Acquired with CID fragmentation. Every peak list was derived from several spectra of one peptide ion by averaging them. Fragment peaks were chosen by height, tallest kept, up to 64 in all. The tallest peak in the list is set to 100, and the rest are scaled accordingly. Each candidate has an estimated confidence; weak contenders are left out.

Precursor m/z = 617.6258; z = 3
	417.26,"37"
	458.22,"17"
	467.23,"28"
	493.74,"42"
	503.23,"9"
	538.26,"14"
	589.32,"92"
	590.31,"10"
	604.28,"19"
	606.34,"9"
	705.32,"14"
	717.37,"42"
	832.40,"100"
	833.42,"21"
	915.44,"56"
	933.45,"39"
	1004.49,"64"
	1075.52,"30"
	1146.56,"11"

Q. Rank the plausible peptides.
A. RIFGDQDTAAATTGNQQG
Est. probability: 99%

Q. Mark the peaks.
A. b3 417.26 | b8-H2O^2 458.22 | b8^2 467.23 | b9-H2O^2 493.74 | y5 503.23 | b10^2 538.26 | b5 589.32 | y6 604.28 | y7 705.32 | b6 717.37 | b7 832.40 | b8-H2O 915.44 | b8 933.45 | b9 1004.49 | b10 1075.52 | b11 1146.56

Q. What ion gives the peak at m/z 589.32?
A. What appears at m/z 589.32 is b5, namely the first 5 residues (RIFGD), charge 1+.

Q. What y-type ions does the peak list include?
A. y5, y6 and y7.

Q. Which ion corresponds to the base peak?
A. Ion: b7. m/z: 832.40. Corresponds to the first 7 residues (RIFGDQD), charge 1+.

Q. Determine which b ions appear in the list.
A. b3, b5, b6, b7, b8, b9, b10 and b11.